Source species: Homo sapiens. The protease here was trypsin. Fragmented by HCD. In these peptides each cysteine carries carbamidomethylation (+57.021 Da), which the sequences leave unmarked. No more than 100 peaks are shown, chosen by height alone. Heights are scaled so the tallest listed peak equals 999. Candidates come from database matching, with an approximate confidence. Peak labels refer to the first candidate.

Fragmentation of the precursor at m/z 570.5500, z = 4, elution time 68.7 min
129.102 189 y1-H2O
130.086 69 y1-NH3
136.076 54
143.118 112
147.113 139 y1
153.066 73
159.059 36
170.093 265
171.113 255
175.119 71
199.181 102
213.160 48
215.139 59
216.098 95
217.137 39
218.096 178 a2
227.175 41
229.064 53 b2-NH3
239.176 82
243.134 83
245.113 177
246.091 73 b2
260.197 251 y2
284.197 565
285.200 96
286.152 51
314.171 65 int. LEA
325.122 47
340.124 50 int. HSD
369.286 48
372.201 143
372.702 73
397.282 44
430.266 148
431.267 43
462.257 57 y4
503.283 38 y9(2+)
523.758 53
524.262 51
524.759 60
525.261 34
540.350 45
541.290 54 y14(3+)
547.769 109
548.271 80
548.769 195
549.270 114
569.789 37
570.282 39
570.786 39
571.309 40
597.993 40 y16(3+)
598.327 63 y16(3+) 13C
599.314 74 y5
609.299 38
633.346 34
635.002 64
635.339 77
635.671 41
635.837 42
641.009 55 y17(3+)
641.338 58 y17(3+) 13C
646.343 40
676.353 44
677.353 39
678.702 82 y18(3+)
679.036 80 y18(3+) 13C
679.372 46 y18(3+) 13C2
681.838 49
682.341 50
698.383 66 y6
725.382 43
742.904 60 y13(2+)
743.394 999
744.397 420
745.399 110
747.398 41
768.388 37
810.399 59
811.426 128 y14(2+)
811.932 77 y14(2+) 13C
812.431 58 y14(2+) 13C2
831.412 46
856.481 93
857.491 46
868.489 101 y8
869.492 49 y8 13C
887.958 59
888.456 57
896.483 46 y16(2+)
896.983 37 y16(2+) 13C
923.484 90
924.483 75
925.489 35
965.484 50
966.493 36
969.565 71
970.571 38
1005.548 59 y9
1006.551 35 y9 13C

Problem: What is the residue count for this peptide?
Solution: Residue count: 20.

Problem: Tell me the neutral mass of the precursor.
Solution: 2278.171 Da [(m/z − 1.00728) × 4].

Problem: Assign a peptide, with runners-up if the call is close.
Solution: NMLEAVHTIHQHGIVHSDLK
P(correct): 99%

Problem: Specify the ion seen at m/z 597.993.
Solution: m/z 597.993 is labelled y16(3+), which refers to the last 16 residues (AVHTIHQHGIVHSDLK), charge 3+.